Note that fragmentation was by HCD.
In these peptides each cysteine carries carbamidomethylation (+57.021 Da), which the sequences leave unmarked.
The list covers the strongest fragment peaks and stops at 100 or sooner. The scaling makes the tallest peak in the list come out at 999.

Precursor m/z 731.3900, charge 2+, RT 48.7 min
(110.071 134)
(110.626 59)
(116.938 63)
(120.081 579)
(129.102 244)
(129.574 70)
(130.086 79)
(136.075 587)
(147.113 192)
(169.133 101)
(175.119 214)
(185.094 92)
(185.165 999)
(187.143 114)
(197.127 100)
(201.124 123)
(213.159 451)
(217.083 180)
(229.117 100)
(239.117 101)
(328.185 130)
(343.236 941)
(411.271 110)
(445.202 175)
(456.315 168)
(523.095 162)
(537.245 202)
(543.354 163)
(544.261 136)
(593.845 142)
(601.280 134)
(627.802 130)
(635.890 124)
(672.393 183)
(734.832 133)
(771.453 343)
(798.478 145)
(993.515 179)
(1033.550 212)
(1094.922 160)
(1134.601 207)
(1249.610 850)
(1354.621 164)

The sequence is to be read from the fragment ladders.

Charge 2+ and m/z 731.3900 put the neutral mass of the precursor at 1460.765 Da.

Series: y; read from: C-terminus; start: water plus a proton (19.018):
y1 147.113: +128.095 = K
y3 343.236: +196.123 = maybe P + V; order not shown
y4 456.315: +113.079 = L/I
y5 543.354: +87.039 = S
y6 672.393: +129.039 = E
y7 771.453: +99.060 = V
y9 1033.550: +262.097 = maybe D + F, or M + M; order not shown
y10 1134.601: +101.051 = T
y11 1249.610: +115.009 = D
Last y -> MH+ (whole peptide): 212.16 = maybe L/I + V; order not shown

b ladder from the N-terminus, baseline proton = 1.007:
b2 213.159: +212.152 = maybe L/I + V; order not shown
b3 328.185: +115.026 = D
b5 544.261: +216.076 = maybe D + T, or E + S; order not shown

Between the cleavages of b 544.261 and y 1033.550, by the precursor mass: 115.03 = D
Between the cleavages of b 544.261 and y 771.453, by the precursor mass: 147.07 = F

These steps get as far as [212.152 Da]DTDFVESL[196.123 Da]K, leaving the gaps open. Each L may be isoleucine.

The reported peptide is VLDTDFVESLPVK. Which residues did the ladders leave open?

Gap 212.152 -> VL (212.152)
Gap 196.123 -> PV (196.121)
Its calculated mass is 1460.776 Da, and the precursor gives 1460.765.

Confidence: 90%
Annotation:
- 120.081: Imm-F
- 129.102: y1-H2O
- 130.086: y1-NH3
- 147.113: y1
- 169.133: internal PV-CO
- 185.165: a2
- 197.127: internal PV
- 201.124: internal SL
- 213.159: b2
- 217.083: internal DT
- 229.117: internal LD
- 328.185: b3
- 343.236: y3
- 456.315: y4
- 543.354: y5
- 544.261: b5
- 672.393: y6
- 771.453: y7
- 1033.550: y9
- 1134.601: y10
- 1249.610: y11